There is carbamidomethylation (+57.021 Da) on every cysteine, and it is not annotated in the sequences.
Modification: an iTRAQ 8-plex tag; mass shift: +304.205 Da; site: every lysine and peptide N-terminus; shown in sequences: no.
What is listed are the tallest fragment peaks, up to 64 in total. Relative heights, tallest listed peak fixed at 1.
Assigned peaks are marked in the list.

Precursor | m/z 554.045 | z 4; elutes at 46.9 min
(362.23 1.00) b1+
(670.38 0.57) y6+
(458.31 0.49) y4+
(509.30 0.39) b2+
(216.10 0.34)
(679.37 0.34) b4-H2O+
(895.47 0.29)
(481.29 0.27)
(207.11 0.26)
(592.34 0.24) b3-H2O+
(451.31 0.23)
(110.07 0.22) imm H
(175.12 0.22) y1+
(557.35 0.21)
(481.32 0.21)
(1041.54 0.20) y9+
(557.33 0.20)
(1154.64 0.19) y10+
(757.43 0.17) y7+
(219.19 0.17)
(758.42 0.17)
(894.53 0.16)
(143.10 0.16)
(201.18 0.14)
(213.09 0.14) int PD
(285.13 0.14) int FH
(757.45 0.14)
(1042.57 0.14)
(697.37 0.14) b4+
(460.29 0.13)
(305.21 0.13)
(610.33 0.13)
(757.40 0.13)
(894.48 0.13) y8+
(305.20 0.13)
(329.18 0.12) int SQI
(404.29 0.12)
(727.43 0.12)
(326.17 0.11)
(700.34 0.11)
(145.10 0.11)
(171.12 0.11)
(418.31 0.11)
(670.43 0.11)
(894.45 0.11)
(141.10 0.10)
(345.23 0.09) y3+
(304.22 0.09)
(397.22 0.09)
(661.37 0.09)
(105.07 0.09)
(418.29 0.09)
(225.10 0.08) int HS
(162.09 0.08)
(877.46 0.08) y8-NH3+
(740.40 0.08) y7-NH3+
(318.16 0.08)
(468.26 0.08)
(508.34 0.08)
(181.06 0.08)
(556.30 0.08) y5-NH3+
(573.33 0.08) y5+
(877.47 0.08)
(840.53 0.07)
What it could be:
  GFTSFSQIFHSPDLAVR (confidence 99%)
Modified residues: only the fixed ones
Formula: C95[13C]7H153N26[15N]O28
Calculated monoisotopic mass: 2212.1584 Da
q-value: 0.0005
Protein: Serpin domain-containing protein (SERPING1, A0ABI7Y7Z6)
Taxon: Felis catus

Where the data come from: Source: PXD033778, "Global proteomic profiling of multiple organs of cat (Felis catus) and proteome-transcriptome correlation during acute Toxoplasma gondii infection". This sample is of Felis catus origin. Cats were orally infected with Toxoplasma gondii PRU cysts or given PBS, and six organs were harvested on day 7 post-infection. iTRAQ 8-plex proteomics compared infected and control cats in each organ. Peptides were produced with trypsin as the protease. Acquisition instrument: TripleTOF 5600.